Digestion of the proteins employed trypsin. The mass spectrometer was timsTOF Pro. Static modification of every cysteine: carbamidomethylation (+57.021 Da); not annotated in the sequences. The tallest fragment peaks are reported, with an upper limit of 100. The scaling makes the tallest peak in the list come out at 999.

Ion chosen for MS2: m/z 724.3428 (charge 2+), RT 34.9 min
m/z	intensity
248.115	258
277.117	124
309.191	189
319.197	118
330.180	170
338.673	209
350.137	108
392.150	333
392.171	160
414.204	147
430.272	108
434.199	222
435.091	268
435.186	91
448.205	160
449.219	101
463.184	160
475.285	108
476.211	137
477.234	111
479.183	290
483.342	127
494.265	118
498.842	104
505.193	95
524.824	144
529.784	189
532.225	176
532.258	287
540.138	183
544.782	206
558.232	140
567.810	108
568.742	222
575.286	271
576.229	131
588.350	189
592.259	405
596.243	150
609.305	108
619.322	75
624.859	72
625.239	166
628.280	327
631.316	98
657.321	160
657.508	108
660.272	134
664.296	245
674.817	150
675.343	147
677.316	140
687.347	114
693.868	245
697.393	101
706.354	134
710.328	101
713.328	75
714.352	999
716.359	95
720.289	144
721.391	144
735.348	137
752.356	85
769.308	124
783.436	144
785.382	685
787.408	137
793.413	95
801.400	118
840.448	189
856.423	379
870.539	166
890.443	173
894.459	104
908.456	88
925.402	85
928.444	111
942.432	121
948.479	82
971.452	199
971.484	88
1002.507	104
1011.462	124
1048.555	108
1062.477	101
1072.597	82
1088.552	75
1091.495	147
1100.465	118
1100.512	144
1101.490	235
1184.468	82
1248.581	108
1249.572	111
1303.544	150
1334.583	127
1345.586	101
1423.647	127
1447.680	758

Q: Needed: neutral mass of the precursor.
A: From (m/z − 1.00728) × 2 we get 1446.671 Da.

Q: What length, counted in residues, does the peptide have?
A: Peptide length = 13 residues.

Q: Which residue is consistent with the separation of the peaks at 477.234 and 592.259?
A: Gap: 115.025 | Match: aspartate (D) | Residue mass: 115.027

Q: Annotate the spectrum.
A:
- b3-H2O, 330.180
- internal FEDA, 463.184
- b4, 477.234
- y4, 494.265
- b5, 592.259
- y5, 657.321
- y6, 714.352
- y7-CH4SO, 721.391
- y7, 785.382
- y8, 856.423
- y9, 971.452
- y10, 1100.512
- y12, 1334.583
- parent, 1447.680

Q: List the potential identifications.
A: LSFEDAAGYTM(ox)VK
Posterior probability: 0.99

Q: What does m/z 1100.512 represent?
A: m/z 1100.512, ion y10, the last 10 residues (EDAAGYTMVK), charge 1+.

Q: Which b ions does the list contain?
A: b4 and b5.